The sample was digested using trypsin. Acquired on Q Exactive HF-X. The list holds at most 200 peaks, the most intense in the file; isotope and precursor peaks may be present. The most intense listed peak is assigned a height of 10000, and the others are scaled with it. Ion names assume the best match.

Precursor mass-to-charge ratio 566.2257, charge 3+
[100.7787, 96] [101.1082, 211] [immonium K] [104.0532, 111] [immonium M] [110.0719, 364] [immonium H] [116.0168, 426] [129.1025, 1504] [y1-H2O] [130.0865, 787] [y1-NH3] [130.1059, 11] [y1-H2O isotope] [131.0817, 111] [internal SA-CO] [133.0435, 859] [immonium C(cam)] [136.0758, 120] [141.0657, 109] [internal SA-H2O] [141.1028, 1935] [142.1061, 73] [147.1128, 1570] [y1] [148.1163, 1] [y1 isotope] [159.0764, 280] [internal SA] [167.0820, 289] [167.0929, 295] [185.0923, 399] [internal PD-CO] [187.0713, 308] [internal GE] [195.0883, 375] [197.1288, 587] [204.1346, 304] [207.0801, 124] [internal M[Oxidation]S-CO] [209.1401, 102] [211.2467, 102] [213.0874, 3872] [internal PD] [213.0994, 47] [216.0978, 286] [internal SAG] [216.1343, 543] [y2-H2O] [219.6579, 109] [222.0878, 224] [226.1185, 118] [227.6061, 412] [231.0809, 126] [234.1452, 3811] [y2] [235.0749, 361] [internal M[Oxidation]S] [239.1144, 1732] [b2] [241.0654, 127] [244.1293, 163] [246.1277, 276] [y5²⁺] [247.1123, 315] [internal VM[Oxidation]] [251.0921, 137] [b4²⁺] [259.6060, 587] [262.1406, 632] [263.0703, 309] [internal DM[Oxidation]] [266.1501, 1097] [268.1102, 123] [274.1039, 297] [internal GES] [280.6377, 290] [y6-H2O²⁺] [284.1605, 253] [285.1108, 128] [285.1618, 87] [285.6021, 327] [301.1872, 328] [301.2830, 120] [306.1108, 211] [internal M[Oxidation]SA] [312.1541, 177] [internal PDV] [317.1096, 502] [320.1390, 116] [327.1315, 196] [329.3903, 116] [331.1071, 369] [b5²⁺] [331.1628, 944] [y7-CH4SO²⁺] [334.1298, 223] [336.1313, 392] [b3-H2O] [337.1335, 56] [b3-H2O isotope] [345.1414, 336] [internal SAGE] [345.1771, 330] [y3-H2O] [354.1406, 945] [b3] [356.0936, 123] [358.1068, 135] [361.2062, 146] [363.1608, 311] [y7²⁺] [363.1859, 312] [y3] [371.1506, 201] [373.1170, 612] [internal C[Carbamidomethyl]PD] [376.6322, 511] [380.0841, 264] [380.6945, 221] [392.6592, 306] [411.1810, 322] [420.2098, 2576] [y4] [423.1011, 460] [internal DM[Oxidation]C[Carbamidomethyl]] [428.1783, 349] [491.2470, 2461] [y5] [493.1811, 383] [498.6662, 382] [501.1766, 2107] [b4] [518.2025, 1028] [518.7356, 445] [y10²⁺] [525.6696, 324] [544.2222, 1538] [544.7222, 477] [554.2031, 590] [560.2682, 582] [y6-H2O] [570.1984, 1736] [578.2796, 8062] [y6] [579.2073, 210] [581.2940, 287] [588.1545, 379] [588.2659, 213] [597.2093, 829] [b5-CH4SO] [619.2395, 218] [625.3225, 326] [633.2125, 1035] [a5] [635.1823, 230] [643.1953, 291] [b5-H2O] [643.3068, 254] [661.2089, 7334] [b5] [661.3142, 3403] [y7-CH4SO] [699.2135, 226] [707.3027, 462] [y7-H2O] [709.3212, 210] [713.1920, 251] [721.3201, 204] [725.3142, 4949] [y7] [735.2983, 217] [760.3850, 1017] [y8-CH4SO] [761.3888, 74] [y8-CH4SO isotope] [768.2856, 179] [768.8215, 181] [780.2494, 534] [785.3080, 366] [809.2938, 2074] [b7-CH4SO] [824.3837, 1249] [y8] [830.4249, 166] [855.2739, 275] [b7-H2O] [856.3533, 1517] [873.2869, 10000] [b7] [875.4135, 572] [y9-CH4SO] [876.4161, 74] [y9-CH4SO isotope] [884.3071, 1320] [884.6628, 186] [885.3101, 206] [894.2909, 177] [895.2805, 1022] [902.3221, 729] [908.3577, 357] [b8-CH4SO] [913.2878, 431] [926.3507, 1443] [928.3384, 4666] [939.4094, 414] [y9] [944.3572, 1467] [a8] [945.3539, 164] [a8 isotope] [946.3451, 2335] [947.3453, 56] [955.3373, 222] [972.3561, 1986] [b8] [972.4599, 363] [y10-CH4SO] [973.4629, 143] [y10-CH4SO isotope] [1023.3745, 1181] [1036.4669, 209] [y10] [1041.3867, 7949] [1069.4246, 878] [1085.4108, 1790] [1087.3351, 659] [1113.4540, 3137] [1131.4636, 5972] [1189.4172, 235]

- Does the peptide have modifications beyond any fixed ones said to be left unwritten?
  Reportable modification: yes; oxidation on M4, carbamidomethylation on C5 and oxidation on M9.

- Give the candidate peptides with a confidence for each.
  1. THDM[Oxidation]C[Carbamidomethyl]PDVM[Oxidation]SAGESK (confident)

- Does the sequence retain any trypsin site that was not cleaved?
  None present.

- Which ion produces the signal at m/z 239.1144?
  m/z 239.1144, ion b2, the first 2 residues (TH), charge 1+.

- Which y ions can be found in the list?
  y1, y2, y3, y4, y5, y6, y7, y8, y9 and y10.

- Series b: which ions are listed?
  b2, b3, b4, b5, b7 and b8.